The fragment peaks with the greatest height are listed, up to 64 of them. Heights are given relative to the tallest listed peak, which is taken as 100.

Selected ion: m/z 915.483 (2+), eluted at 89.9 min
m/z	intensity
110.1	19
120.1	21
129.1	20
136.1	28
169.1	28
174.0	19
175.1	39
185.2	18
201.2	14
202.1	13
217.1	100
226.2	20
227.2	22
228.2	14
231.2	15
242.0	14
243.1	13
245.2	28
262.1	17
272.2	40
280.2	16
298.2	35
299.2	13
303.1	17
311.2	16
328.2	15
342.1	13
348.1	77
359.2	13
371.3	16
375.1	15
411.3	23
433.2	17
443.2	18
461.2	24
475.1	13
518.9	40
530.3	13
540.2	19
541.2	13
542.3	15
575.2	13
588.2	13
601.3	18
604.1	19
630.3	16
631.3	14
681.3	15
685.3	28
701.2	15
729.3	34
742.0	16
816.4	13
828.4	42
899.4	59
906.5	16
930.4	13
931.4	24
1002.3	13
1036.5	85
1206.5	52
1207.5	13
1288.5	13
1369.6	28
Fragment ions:
imm. H: 110.1
imm. Y: 136.1
y1: 175.1
b2: 217.1
b3: 348.1
a4: 433.2
b4-18: 443.2
b4: 461.2
y9^2: 518.9
y4: 530.3
y10^2: 575.2
y5: 601.3
y11^2: 604.1
b6: 681.3
y12^2: 685.3
y6: 729.3
y13^2: 742.0
y7: 828.4
y8: 899.4
precursor-18^2: 906.5
b8: 931.4
b9: 1002.3
y9: 1036.5
y11: 1206.5
y11+i: 1207.5
y12: 1369.6
Assignment: SEMIYGIHAVQALLER [confident]
PTMs: none
Chemical formula: C81H132N22O24S
Theoretical neutral mass: 1828.9506 Da
Measured neutral mass: 1828.951 Da

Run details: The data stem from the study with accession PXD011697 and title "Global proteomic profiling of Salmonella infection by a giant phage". The material is from Salmonella phage SPN3US. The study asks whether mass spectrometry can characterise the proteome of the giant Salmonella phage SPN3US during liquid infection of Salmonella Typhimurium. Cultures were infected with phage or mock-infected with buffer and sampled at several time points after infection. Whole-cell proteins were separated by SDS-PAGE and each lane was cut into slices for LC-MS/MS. The sample: material: cells; medium: M9CA medium with glucose. Proteins were cut into peptides with trypsin. Mass spectrometer: Orbitrap Fusion Lumos. The fragment scans are low resolution (about ±0.5 m/z).